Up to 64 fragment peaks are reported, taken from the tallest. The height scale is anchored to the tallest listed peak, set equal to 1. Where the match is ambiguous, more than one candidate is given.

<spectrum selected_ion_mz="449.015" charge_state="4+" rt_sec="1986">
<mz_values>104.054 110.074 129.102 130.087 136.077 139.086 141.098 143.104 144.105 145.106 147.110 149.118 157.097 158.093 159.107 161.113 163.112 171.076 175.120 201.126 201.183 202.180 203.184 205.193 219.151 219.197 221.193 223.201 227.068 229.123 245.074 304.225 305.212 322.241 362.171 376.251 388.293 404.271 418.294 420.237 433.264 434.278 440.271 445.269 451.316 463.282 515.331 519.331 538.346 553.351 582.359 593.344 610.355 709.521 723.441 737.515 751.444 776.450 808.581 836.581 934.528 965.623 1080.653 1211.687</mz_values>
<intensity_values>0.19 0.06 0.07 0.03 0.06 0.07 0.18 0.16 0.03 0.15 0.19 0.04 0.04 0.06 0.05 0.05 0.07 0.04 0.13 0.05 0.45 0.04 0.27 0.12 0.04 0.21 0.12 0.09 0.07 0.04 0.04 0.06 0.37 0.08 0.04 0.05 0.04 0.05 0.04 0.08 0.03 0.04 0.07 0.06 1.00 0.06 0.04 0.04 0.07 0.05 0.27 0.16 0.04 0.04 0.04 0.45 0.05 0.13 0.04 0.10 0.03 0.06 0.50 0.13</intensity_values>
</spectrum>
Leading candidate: [iTRAQ8plex]-K[iTRAQ8plex]VEDMMK[iTRAQ8plex]
ID confidence: high, 98%
PTMs: an iTRAQ 8-plex tag on the N-terminus, an iTRAQ 8-plex tag on K1 and an iTRAQ 8-plex tag on K7
Molecular formula: C57[13C]21H137N18[15N]3O21S2
Share of listed intensity explained: 42%
Backbone bonds with an ion: 6 of 6
Species: Homo sapiens
Residues the ladder does not order: none
Explained peaks: Imm-M at 104.054, tag ion at 305.212, y1 at 451.316, y2 at 582.359, a1 at 709.521, b1 at 737.515, a2 at 808.581, b2 at 836.581, b3 at 965.623, b4 at 1080.653, b5 at 1211.687

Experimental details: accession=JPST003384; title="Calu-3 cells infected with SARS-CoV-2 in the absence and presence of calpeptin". The sample is from Homo sapiens. The sample: strain: Calu-3; material: cells. The digest was prepared with trypsin. MS used: TripleTOF 5600.